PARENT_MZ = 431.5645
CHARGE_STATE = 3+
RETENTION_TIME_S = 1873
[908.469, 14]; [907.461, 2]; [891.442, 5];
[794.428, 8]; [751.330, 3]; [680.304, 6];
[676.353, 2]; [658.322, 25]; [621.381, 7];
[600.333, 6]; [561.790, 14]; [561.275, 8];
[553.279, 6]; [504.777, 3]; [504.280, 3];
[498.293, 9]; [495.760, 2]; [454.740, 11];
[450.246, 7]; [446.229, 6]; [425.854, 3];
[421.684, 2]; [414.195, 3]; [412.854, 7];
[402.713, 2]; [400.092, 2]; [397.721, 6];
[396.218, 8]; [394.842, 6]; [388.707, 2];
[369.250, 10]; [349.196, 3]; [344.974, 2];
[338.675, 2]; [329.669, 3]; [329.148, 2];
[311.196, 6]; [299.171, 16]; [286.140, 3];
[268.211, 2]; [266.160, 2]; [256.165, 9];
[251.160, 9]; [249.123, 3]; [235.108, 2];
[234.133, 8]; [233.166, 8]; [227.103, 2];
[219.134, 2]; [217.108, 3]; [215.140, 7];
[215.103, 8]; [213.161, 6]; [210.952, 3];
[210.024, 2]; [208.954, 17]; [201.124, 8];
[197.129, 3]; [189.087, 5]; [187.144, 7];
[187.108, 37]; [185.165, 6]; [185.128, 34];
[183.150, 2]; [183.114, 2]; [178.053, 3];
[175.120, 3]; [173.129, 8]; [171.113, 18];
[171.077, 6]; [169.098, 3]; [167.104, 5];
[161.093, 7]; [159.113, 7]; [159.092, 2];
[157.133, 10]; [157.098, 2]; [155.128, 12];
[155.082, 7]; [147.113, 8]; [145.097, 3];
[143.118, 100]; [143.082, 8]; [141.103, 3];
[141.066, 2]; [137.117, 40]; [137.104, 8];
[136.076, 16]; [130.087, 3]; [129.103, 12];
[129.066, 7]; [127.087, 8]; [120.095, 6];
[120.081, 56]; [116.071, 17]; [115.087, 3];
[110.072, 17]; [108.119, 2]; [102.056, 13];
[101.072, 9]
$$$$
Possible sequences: {"GLDVNK[Label:13C(6)15N(2)]C[Carbamidomethyl]EIAR[Label:13C(6)15N(4)]": "99%"}
Formula: C40[13C]12H91N11[15N]6O18S
Monoisotopic mass: 1291.6673 Da
Mass error: +3.3 ppm
Explained intensity: 35%
Backbone bonds with an ion: 9 of 10
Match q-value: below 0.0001
Order taken from the database: G1-L2
Peaks accounted for:
Imm-E: 102.06
a2+: 143.12
b2+: 171.11
y1+: 185.13
y2+: 256.17
b3+: 286.14
internal-DVN: 329.15
y5++: 329.67
y3+: 369.25
y6++: 397.72
y7-NH3++: 446.23
y7++: 454.74
y8-NH3++: 495.76
y4+: 498.29
y8++: 504.28
y8++ M+1: 504.78
y9-NH3++: 553.28
y9++: 561.79
y5+: 658.32
y6+: 794.43
y7-NH3+: 891.44
y7+: 908.47

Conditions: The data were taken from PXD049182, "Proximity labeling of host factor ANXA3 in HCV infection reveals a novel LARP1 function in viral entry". The sample: organism: Homo sapiens; hepatitis C virus; strain: Huh7.5; material: cell lysate streptavidin pull-down; extract: biotinylated proteins, streptavidin enrichment, in-gel trypsin digest. The digest was prepared with trypsin. Instrument: Q Exactive; fragmentation: HCD.